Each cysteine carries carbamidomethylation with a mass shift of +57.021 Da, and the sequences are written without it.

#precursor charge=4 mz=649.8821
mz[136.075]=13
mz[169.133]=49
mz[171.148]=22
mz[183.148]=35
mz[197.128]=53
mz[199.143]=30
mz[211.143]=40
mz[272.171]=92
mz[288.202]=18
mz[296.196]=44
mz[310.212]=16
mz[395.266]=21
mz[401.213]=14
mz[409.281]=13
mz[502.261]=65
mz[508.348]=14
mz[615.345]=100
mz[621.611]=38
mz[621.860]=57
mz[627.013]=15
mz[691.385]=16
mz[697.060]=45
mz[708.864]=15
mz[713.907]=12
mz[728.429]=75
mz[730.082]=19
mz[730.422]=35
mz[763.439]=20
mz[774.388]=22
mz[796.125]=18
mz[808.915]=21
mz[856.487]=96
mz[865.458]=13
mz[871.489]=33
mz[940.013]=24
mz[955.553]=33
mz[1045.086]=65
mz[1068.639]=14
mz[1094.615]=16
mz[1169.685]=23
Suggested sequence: LPVVVPLHSLDEKTLVQILTEPR - near certain
PTMs: none
Precursor error: -0.3 ppm
Explained intensity: 89%
Protein: ATP-dependent clpX-like chaperone, mitochondrial (CLPX, O76031)
Protein's organism: Homo sapiens
Measured neutral mass: 2595.499 Da
Order not shown by the fragments: P6-L7, S9-K13, P22-R23
Interpreted peaks:
- 615.345: y5
- 856.487: y7
- 272.171: y2
- 728.429: y6
- 1045.086: y18^2
- 502.261: y4
- 621.860: y22^4 M+1
- 197.128: internal PV
- 169.133: internal PV-28
- 697.060: y18^3
- 296.196: internal PVV
- 211.143: b2
- 621.611: y22^4
- 730.422: y19^3 M+1
- 183.148: a2
- 871.489: y15^2
- 955.553: y8
- 199.143: internal VV
- 940.013: y16^2
- 1169.685: y10
- 171.148: internal VV-28
- 395.266: internal PVVV
- 730.082: y19^3
- 796.125: y21^3
- 310.212: b3
- 1094.615: y19^2
- 627.013: y16^3
- 401.213: y3
- 1068.639: y9
- 508.348: b5
- 409.281: b4

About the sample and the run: Sample: Homo sapiens. Proteolysis: trypsin. MS2 spectra: HCD, acquired on Orbitrap Eclipse.